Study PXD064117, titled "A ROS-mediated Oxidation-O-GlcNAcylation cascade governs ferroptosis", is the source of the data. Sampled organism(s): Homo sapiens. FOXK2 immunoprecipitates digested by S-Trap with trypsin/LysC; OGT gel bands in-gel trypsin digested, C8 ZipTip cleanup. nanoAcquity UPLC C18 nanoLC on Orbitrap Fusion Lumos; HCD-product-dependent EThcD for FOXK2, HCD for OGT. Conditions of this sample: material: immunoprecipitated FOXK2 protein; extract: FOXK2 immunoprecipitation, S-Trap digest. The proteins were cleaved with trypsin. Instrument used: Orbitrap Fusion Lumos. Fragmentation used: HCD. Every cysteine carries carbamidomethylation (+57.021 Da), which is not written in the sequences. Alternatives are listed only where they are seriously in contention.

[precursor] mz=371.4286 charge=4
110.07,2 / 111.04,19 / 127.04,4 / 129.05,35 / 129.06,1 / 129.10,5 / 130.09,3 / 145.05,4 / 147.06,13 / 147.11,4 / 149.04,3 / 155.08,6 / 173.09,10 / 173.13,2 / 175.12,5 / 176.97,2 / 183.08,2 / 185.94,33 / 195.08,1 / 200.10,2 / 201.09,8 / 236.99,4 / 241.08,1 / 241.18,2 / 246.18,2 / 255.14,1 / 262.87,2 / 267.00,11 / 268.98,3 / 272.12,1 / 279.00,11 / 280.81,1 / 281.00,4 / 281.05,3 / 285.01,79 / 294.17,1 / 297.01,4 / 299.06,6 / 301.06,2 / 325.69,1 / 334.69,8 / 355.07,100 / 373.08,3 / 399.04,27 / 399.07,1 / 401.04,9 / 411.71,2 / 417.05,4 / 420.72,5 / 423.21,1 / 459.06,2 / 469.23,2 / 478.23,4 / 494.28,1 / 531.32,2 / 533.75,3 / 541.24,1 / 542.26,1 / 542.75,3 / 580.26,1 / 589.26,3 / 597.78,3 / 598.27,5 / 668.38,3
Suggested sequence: AEAQENGDHREVK, good
Modifications: none; Formula: C59H95N21O24; Monoisotopic mass: 1481.6859 Da; Mass error: -0.4 ppm; Share of listed intensity explained: 14%; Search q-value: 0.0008; Protein match: Forkhead box protein K2 (FOXK2, Q01167); Protein's organism: Homo sapiens; Observed mass: 1481.685 Da
Fragment matches:
110.07,2 "immonium H" / 111.04,19 "?" / 127.04,4 "?" / 129.05,35 "?" / 129.06,1 "?" / 129.10,5 "y1-18" / 130.09,3 "y1-17" / 145.05,4 "?" / 147.06,13 "?" / 147.11,4 "y1" / 149.04,3 "?" / 155.08,6 "?" / 173.09,10 "a2" / 173.13,2 "?" / 175.12,5 "?" / 176.97,2 "?" / 183.08,2 "b2-18" / 185.94,33 "?" / 195.08,1 "?" / 200.10,2 "?" / 201.09,8 "b2" / 236.99,4 "?" / 241.08,1 "?" / 241.18,2 "?" / 246.18,2 "y2" / 255.14,1 "?" / 262.87,2 "?" / 267.00,11 "?" / 268.98,3 "?" / 272.12,1 "b3" / 279.00,11 "?" / 280.81,1 "y7^3" / 281.00,4 "?" / 281.05,3 "?" / 285.01,79 "?" / 294.17,1 "?" / 297.01,4 "?" / 299.06,6 "?" / 301.06,2 "?" / 325.69,1 "y5-18^2" / 334.69,8 "y5^2" / 355.07,100 "?" / 373.08,3 "?" / 399.04,27 "?" / 399.07,1 "?" / 401.04,9 "?" / 411.71,2 "y7-18^2" / 417.05,4 "?" / 420.72,5 "y7^2" / 423.21,1 "?" / 459.06,2 "?" / 469.23,2 "y8-17^2" / 478.23,4 "?" / 494.28,1 "?" / 531.32,2 "y4" / 533.75,3 "y9-17^2" / 541.24,1 "?" / 542.26,1 "y9^2" / 542.75,3 "?" / 580.26,1 "?" / 589.26,3 "?" / 597.78,3 "y10-17^2" / 598.27,5 "?" / 668.38,3 "y5"